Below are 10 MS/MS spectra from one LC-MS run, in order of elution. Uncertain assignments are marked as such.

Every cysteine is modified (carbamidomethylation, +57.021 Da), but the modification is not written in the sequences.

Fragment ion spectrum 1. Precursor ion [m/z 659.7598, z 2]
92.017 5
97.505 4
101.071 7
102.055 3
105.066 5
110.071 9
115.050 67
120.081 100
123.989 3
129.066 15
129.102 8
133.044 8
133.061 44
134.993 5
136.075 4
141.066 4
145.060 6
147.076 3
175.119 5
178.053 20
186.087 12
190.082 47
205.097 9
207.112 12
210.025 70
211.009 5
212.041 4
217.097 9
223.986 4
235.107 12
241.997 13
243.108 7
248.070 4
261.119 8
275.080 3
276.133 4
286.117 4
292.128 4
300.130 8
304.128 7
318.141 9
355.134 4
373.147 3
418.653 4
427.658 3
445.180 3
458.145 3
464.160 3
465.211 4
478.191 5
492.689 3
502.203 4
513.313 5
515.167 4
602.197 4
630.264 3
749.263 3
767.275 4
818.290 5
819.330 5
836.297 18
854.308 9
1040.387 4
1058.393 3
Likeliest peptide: FSSCGGGGGSFGAGGG
Probability correct: 0.90
Ions assigned:
92.017 5 unknown
97.505 4 unknown
101.071 7 int GA-CO
102.055 3 unknown
105.066 5 unknown
110.071 9 unknown
115.050 67 y2-H2O+
120.081 100 F immonium
123.989 3 unknown
129.066 15 int GA
129.102 8 unknown
133.044 8 C(cam) immonium
133.061 44 y2+
134.993 5 unknown
136.075 4 unknown
141.066 4 unknown
145.060 6 int GS
147.076 3 unknown
175.119 5 unknown
178.053 20 unknown
186.087 12 int GAG
190.082 47 y3+
205.097 9 int FG
207.112 12 a2+
210.025 70 unknown
211.009 5 unknown
212.041 4 unknown
217.097 9 b2-H2O+
223.986 4 unknown
235.107 12 b2+
241.997 13 unknown
243.108 7 y4-H2O+
248.070 4 int SC
261.119 8 y4+
275.080 3 int CGG
276.133 4 int FGA
286.117 4 unknown
292.128 4 int GSF
300.130 8 unknown
304.128 7 b3-H2O+
318.141 9 y5+
355.134 4 unknown
373.147 3 unknown
418.653 4 unknown
427.658 3 unknown
445.180 3 unknown
458.145 3 unknown
464.160 3 b4-H2O+
465.211 4 y6+
478.191 5 unknown
492.689 3 unknown
502.203 4 unknown
513.313 5 unknown
515.167 4 unknown
602.197 4 unknown
630.264 3 unknown
749.263 3 b9-H2O+
767.275 4 b9+
818.290 5 unknown
819.330 5 y12-H2O+
836.297 18 b10-H2O+
854.308 9 b10+
1040.387 4 b12-H2O+
1058.393 3 b12+

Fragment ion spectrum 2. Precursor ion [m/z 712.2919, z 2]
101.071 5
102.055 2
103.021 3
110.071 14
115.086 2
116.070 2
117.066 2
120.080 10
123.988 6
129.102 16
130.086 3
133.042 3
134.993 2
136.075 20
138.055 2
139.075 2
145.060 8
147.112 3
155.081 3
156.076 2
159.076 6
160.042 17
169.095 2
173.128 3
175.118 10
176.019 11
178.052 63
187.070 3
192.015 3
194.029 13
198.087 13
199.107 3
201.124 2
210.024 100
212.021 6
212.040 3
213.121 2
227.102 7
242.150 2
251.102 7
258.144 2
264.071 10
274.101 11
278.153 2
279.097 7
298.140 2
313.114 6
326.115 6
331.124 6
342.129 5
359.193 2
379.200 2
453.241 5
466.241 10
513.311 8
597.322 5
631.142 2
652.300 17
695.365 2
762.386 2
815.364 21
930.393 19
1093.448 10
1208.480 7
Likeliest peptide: GSADYDYGESGFR
Probability correct: 0.99
Ions assigned:
101.071 5 unknown
102.055 2 E immonium
103.021 3 unknown
110.071 14 unknown
115.086 2 unknown
116.070 2 unknown
117.066 2 a2+
120.080 10 F immonium
123.988 6 unknown
129.102 16 unknown
130.086 3 unknown
133.042 3 unknown
134.993 2 unknown
136.075 20 Y immonium
138.055 2 unknown
139.075 2 unknown
145.060 8 b2+
147.112 3 unknown
155.081 3 unknown
156.076 2 unknown
159.076 6 unknown
160.042 17 unknown
169.095 2 unknown
173.128 3 unknown
175.118 10 y1+
176.019 11 unknown
178.052 63 unknown
187.070 3 unknown
192.015 3 unknown
194.029 13 unknown
198.087 13 b3-H2O+
199.107 3 unknown
201.124 2 unknown
210.024 100 unknown
212.021 6 unknown
212.040 3 unknown
213.121 2 unknown
227.102 7 unknown
242.150 2 unknown
251.102 7 unknown
258.144 2 unknown
264.071 10 unknown
274.101 11 int SAD
278.153 2 unknown
279.097 7 unknown
298.140 2 unknown
313.114 6 b4-H2O+
326.115 6 unknown
331.124 6 b4+
342.129 5 unknown
359.193 2 unknown
379.200 2 unknown
453.241 5 unknown
466.241 10 y4+
513.311 8 unknown
597.322 5 unknown
631.142 2 unknown
652.300 17 y6+
695.365 2 unknown
762.386 2 unknown
815.364 21 y7+
930.393 19 y8+
1093.448 10 y9+
1208.480 7 y10+

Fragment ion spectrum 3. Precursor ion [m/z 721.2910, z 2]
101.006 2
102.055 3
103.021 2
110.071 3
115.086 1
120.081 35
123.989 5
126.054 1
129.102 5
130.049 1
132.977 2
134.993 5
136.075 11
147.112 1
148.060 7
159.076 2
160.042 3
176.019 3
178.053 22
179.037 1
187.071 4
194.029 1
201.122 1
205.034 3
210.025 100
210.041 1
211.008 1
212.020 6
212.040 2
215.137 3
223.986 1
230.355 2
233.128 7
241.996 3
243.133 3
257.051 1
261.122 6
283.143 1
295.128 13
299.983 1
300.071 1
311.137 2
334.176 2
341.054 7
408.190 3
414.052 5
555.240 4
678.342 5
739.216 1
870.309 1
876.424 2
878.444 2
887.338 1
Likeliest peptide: IEDDNDNAPYFE
Probability correct: 0.75
Ions assigned:
101.006 2 unknown
102.055 3 E immonium
103.021 2 unknown
110.071 3 unknown
115.086 1 unknown
120.081 35 F immonium
123.989 5 unknown
126.054 1 unknown
129.102 5 unknown
130.049 1 y1-H2O+
132.977 2 unknown
134.993 5 unknown
136.075 11 Y immonium
147.112 1 unknown
148.060 7 y1+
159.076 2 unknown
160.042 3 unknown
176.019 3 unknown
178.053 22 unknown
179.037 1 unknown
187.071 4 unknown
194.029 1 unknown
201.122 1 unknown
205.034 3 unknown
210.025 100 unknown
210.041 1 unknown
211.008 1 unknown
212.020 6 unknown
212.040 2 unknown
215.137 3 a2+
223.986 1 unknown
230.355 2 unknown
233.128 7 unknown
241.996 3 unknown
243.133 3 b2+
257.051 1 unknown
261.122 6 unknown
283.143 1 unknown
295.128 13 y2+
299.983 1 unknown
300.071 1 unknown
311.137 2 unknown
334.176 2 unknown
341.054 7 unknown
408.190 3 int PYF
414.052 5 unknown
555.240 4 y4+
678.342 5 unknown
739.216 1 unknown
870.309 1 b8-NH3+
876.424 2 unknown
878.444 2 unknown
887.338 1 b8+

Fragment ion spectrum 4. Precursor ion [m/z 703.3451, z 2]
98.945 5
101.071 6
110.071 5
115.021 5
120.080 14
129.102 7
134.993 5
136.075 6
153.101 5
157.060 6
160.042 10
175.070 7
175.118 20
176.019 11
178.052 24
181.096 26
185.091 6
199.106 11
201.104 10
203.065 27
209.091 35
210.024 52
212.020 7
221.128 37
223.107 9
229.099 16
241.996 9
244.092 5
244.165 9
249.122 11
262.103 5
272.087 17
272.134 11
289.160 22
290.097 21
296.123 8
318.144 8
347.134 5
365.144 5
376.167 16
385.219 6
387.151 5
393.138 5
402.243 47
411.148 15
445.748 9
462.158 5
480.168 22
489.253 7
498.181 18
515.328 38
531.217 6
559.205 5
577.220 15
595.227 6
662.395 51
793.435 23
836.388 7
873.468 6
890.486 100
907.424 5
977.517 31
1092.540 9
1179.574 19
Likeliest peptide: EPSDSPMFIINR
Probability correct: 0.99
Ions assigned:
98.945 5 unknown
101.071 6 unknown
110.071 5 unknown
115.021 5 unknown
120.080 14 F immonium
129.102 7 unknown
134.993 5 unknown
136.075 6 unknown
153.101 5 unknown
157.060 6 unknown
160.042 10 unknown
175.070 7 int SD-CO
175.118 20 y1+
176.019 11 unknown
178.052 24 unknown
181.096 26 unknown
185.091 6 int PS
199.106 11 a2+
201.104 10 int PM-CO
203.065 27 int SD
209.091 35 b2-H2O+
210.024 52 unknown
212.020 7 unknown
221.128 37 unknown
223.107 9 unknown
229.099 16 int PM
241.996 9 unknown
244.092 5 unknown
244.165 9 unknown
249.122 11 unknown
262.103 5 unknown
272.087 17 int SDS-H2O
272.134 11 y2-NH3+
289.160 22 y2+
290.097 21 int SDS
296.123 8 b3-H2O+
318.144 8 unknown
347.134 5 unknown
365.144 5 unknown
376.167 16 int PMF
385.219 6 y3-NH3+
387.151 5 int PSDS
393.138 5 unknown
402.243 47 y3+
411.148 15 b4-H2O+
445.748 9 y7++
462.158 5 unknown
480.168 22 unknown
489.253 7 int PMFI
498.181 18 b5-H2O+
515.328 38 y4+
531.217 6 unknown
559.205 5 unknown
577.220 15 unknown
595.227 6 b6-H2O+
662.395 51 y5+
793.435 23 y6+
836.388 7 unknown
873.468 6 unknown
890.486 100 y7+
907.424 5 unknown
977.517 31 y8+
1092.540 9 y9+
1179.574 19 y10+

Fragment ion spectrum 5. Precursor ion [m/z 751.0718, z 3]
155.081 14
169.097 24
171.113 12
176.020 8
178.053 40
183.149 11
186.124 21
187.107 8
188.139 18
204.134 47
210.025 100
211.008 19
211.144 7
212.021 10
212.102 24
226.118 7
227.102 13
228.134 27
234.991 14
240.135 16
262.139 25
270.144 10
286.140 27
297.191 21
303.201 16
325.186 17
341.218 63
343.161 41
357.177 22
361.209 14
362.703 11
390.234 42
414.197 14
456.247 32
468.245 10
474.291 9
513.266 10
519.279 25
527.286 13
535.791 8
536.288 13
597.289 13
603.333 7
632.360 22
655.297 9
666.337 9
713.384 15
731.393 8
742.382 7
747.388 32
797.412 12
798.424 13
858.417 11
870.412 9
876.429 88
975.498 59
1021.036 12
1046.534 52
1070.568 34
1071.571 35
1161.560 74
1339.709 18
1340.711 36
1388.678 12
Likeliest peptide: none found

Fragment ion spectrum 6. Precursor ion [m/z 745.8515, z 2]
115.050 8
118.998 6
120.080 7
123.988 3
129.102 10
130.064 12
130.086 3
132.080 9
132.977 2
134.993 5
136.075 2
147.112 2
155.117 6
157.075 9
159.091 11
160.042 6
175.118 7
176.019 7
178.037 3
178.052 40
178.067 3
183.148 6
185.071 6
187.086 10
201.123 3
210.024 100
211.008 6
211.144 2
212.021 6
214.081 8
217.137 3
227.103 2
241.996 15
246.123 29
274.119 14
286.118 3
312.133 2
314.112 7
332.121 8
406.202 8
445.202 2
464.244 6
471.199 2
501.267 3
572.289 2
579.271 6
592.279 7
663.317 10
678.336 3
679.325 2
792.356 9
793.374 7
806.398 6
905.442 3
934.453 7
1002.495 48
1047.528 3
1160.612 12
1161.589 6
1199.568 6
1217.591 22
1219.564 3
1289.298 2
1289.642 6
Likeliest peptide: SWGGTPIEAWSSGR
Probability correct: 0.99
Ions assigned:
115.050 8 unknown
118.998 6 unknown
120.080 7 unknown
123.988 3 unknown
129.102 10 unknown
130.064 12 unknown
130.086 3 unknown
132.080 9 unknown
132.977 2 unknown
134.993 5 unknown
136.075 2 unknown
147.112 2 unknown
155.117 6 unknown
157.075 9 unknown
159.091 11 W immonium
160.042 6 unknown
175.118 7 y1+
176.019 7 unknown
178.037 3 unknown
178.052 40 unknown
178.067 3 unknown
183.148 6 unknown
185.071 6 unknown
187.086 10 unknown
201.123 3 unknown
210.024 100 unknown
211.008 6 unknown
211.144 2 unknown
212.021 6 unknown
214.081 8 unknown
217.137 3 unknown
227.103 2 unknown
241.996 15 unknown
246.123 29 a2+
274.119 14 b2+
286.118 3 unknown
312.133 2 unknown
314.112 7 unknown
332.121 8 unknown
406.202 8 y4+
445.202 2 unknown
464.244 6 unknown
471.199 2 b5-H2O+
501.267 3 unknown
572.289 2 unknown
579.271 6 unknown
592.279 7 y5+
663.317 10 y6+
678.336 3 unknown
679.325 2 unknown
792.356 9 y7+
793.374 7 unknown
806.398 6 unknown
905.442 3 y8+
934.453 7 unknown
1002.495 48 y9+
1047.528 3 unknown
1160.612 12 unknown
1161.589 6 unknown
1199.568 6 y12-H2O+
1217.591 22 y12+
1219.564 3 unknown
1289.298 2 unknown
1289.642 6 unknown

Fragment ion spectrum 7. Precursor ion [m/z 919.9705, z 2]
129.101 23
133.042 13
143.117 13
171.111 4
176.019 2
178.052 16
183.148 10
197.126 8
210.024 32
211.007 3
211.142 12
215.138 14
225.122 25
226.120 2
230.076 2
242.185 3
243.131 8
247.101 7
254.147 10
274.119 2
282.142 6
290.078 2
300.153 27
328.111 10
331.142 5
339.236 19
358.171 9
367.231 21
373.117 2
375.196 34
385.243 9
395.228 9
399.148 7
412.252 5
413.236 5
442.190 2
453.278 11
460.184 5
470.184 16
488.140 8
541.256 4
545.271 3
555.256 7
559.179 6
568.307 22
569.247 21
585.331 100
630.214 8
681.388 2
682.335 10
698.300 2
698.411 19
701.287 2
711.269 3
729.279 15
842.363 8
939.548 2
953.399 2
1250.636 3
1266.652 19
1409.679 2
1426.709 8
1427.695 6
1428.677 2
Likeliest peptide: ELGICPDDAAVIPIKNN
Probability correct: 0.99
Ions assigned:
129.101 23 unknown
133.042 13 C(cam) immonium
143.117 13 int LG-CO
171.111 4 int LG
176.019 2 unknown
178.052 16 unknown
183.148 10 int IP-CO
197.126 8 unknown
210.024 32 unknown
211.007 3 unknown
211.142 12 int IP
215.138 14 a2+
225.122 25 b2-H2O+
226.120 2 unknown
230.076 2 y2-NH3+
242.185 3 int IK
243.131 8 b2+
247.101 7 y2+
254.147 10 unknown
274.119 2 int IC
282.142 6 b3-H2O+
290.078 2 unknown
300.153 27 b3+
328.111 10 int PDD
331.142 5 int GIC
339.236 19 int PIK
358.171 9 y3-NH3+
367.231 21 unknown
373.117 2 int CPD
375.196 34 y3+
385.243 9 a4+
395.228 9 b4-H2O+
399.148 7 int PDDA
412.252 5 unknown
413.236 5 b4+
442.190 2 unknown
453.278 11 int PIKN
460.184 5 unknown
470.184 16 int PDDAA
488.140 8 int CPDD
541.256 4 unknown
545.271 3 unknown
555.256 7 b5-H2O+
559.179 6 unknown
568.307 22 y5-NH3+
569.247 21 int PDDAAV
585.331 100 y5+
630.214 8 unknown
681.388 2 y6-NH3+
682.335 10 unknown
698.300 2 unknown
698.411 19 y6+
701.287 2 unknown
711.269 3 unknown
729.279 15 unknown
842.363 8 unknown
939.548 2 y9+
953.399 2 b9-H2O+
1250.636 3 unknown
1266.652 19 y12+
1409.679 2 y13-NH3+
1426.709 8 unknown
1427.695 6 unknown
1428.677 2 unknown

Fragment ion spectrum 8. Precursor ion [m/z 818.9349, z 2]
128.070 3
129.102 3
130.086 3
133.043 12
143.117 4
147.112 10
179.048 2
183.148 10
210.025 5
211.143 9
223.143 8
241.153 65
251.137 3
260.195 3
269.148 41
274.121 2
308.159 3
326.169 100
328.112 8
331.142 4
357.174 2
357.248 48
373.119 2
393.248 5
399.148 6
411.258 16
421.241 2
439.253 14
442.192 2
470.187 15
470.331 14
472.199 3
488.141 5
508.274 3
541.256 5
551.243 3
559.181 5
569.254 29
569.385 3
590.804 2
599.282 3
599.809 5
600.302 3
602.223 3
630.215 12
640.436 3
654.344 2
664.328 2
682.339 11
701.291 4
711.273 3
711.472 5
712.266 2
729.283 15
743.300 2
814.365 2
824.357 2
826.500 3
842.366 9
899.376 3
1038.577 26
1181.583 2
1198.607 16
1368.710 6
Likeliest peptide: (+26)-ELGICPDDAAVIPIK
Probability correct: 0.90
Ions assigned:
128.070 3 a1+
129.102 3 y1-H2O+
130.086 3 y1-NH3+
133.043 12 C(cam) immonium
143.117 4 unknown
147.112 10 y1+
179.048 2 unknown
183.148 10 int IP-CO
210.025 5 unknown
211.143 9 int IP
223.143 8 unknown
241.153 65 a2+
251.137 3 b2-H2O+
260.195 3 y2+
269.148 41 b2+
274.121 2 int IC
308.159 3 b3-H2O+
326.169 100 b3+
328.112 8 int PDD
331.142 4 int GIC
357.174 2 int DAAV
357.248 48 y3+
373.119 2 int CPD
393.248 5 unknown
399.148 6 int PDDA
411.258 16 a4+
421.241 2 b4-H2O+
439.253 14 b4+
442.192 2 unknown
470.187 15 int PDDAA
470.331 14 y4+
472.199 3 unknown
488.141 5 int CPDD
508.274 3 unknown
541.256 5 unknown
551.243 3 unknown
559.181 5 unknown
569.254 29 int PDDAAV
569.385 3 unknown
590.804 2 y11-H2O++
599.282 3 b5+
599.809 5 y11++
600.302 3 unknown
602.223 3 unknown
630.215 12 unknown
640.436 3 y6+
654.344 2 unknown
664.328 2 unknown
682.339 11 unknown
701.291 4 unknown
711.273 3 unknown
711.472 5 y7+
712.266 2 unknown
729.283 15 unknown
743.300 2 unknown
814.365 2 unknown
824.357 2 unknown
826.500 3 y8+
842.366 9 unknown
899.376 3 unknown
1038.577 26 y10+
1181.583 2 y11-NH3+
1198.607 16 y11+
1368.710 6 y13+

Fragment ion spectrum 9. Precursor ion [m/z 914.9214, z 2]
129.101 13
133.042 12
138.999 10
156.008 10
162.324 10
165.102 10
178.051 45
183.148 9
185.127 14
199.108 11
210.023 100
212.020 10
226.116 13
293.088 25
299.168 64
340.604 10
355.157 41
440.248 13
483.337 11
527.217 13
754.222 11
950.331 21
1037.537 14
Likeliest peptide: ALNIPEQLPQWDMCN
Probability correct: 0.35
Ions assigned:
129.101 13 unknown
133.042 12 C(cam) immonium
138.999 10 unknown
156.008 10 unknown
162.324 10 unknown
165.102 10 unknown
178.051 45 unknown
183.148 9 unknown
185.127 14 b2+
199.108 11 unknown
210.023 100 unknown
212.020 10 unknown
226.116 13 unknown
293.088 25 y2+
299.168 64 b3+
340.604 10 unknown
355.157 41 unknown
440.248 13 unknown
483.337 11 unknown
527.217 13 unknown
754.222 11 unknown
950.331 21 y7+
1037.537 14 unknown

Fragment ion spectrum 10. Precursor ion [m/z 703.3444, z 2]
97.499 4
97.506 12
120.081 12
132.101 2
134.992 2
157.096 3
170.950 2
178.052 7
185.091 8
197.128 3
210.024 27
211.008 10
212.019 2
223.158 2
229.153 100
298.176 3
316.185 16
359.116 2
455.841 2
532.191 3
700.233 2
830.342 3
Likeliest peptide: ATGEDENILFSPL
Probability correct: 0.80
Ions assigned:
97.499 4 unknown
97.506 12 unknown
120.081 12 F immonium
132.101 2 y1+
134.992 2 unknown
157.096 3 int SP-CO
170.950 2 unknown
178.052 7 unknown
185.091 8 int SP
197.128 3 unknown
210.024 27 unknown
211.008 10 unknown
212.019 2 unknown
223.158 2 unknown
229.153 100 y2+
298.176 3 y3-H2O+
316.185 16 y3+
359.116 2 unknown
455.841 2 unknown
532.191 3 unknown
700.233 2 b7-NH3+
830.342 3 b8+

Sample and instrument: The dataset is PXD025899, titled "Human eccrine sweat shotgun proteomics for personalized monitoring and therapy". Origin (species): Homo sapiens. Eccrine sweat from healthy adult volunteers, collected by a standardized pilocarpine iontophoresis method, was profiled by shotgun proteomics to build a deep reference sweat proteome. Individual samples were run in three series, each with a pooled sample analysed in narrow m/z ranges to build a library for match-between-runs. Inter-individual variability was related to sweat secretion parameters. Conditions of this sample: run type: pooled QC. Protease: trypsin. The spectra come from Q Exactive Plus, and fragmentation was by HCD.